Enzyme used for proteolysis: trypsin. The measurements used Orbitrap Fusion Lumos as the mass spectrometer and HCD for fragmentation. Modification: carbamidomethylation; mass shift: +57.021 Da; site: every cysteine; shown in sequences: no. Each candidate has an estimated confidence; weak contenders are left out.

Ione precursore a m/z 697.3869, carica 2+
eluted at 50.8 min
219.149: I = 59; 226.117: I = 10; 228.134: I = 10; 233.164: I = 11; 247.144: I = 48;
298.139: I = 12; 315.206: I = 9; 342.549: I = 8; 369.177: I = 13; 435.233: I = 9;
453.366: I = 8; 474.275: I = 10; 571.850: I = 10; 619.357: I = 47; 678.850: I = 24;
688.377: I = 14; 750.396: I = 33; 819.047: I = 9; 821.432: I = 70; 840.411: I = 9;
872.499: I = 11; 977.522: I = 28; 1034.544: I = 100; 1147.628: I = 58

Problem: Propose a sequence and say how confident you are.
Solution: VFLGGVAMPFSLR (confidence 0.99)

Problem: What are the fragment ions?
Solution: 219.15 a2, 228.13 LGG internal, 247.14 b2, 474.28 b5, 619.36 y5, 688.38 precursor-H2O 2+, 750.40 y6, 821.43 y7, 977.52 y9, 1034.54 y10, 1147.63 y11

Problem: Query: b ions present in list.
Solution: b2 and b5.